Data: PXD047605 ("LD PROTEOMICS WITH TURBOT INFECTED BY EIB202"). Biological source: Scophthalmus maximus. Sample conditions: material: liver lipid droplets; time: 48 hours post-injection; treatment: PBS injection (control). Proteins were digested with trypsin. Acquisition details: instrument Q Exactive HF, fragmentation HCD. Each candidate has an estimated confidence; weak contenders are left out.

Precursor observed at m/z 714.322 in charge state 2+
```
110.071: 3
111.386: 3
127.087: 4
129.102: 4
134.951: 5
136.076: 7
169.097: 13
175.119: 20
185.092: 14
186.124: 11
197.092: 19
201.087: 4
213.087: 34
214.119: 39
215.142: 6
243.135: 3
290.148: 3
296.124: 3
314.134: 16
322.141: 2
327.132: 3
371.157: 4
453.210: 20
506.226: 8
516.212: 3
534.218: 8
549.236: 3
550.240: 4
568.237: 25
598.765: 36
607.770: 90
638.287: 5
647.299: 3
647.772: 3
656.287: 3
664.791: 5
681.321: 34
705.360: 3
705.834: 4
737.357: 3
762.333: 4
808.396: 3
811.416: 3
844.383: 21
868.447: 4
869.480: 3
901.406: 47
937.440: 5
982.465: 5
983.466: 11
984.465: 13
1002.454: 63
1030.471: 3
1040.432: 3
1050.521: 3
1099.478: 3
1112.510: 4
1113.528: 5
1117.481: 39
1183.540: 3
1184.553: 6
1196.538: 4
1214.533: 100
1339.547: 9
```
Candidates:
1. VNPDTGYIDYDR (prob. 0.90)
Modified residues: none | Molecular formula: C62H90N16O23 | Share of listed intensity explained: 79% | Cleavages seen: 11 of 11 | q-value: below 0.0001 | Neutral mass: 1426.629 Da
Peak annotations:
```
110.071: 3 = ?
111.386: 3 = ?
127.087: 4 = ?
129.102: 4 = ?
134.951: 5 = ?
136.076: 7 = Y immonium
169.097: 13 = ?
175.119: 20 = y(1)
185.092: 14 = int PD-CO
186.124: 11 = a(2)
197.092: 19 = b(2)-NH3
201.087: 4 = ?
213.087: 34 = int PD
214.119: 39 = b(2)
215.142: 6 = ?
243.135: 3 = ?
290.148: 3 = y(2)
296.124: 3 = int PDT-H2O
314.134: 16 = int PDT
322.141: 2 = int TGY
327.132: 3 = int NPD
371.157: 4 = int PDTG
453.210: 20 = y(3)
506.226: 8 = ?
516.212: 3 = ?
534.218: 8 = int PDTGY
549.236: 3 = ?
550.240: 4 = y(9)-H2O 2+
568.237: 25 = y(4)
598.765: 36 = y(10)-H2O 2+
607.770: 90 = y(10) 2+
638.287: 5 = ?
647.299: 3 = ?
647.772: 3 = ?
656.287: 3 = ?
664.791: 5 = y(11) 2+
681.321: 34 = y(5)
705.360: 3 = ?
705.834: 4 = ?
737.357: 3 = ?
762.333: 4 = ?
808.396: 3 = ?
811.416: 3 = ?
844.383: 21 = y(6)
868.447: 4 = ?
869.480: 3 = ?
901.406: 47 = y(7)
937.440: 5 = ?
982.465: 5 = ?
983.466: 11 = ?
984.465: 13 = ?
1002.454: 63 = y(8)
1030.471: 3 = ?
1040.432: 3 = ?
1050.521: 3 = ?
1099.478: 3 = y(9)-H2O
1112.510: 4 = ?
1113.528: 5 = ?
1117.481: 39 = y(9)
1183.540: 3 = ?
1184.553: 6 = ?
1196.538: 4 = ?
1214.533: 100 = y(10)
1339.547: 9 = ?
```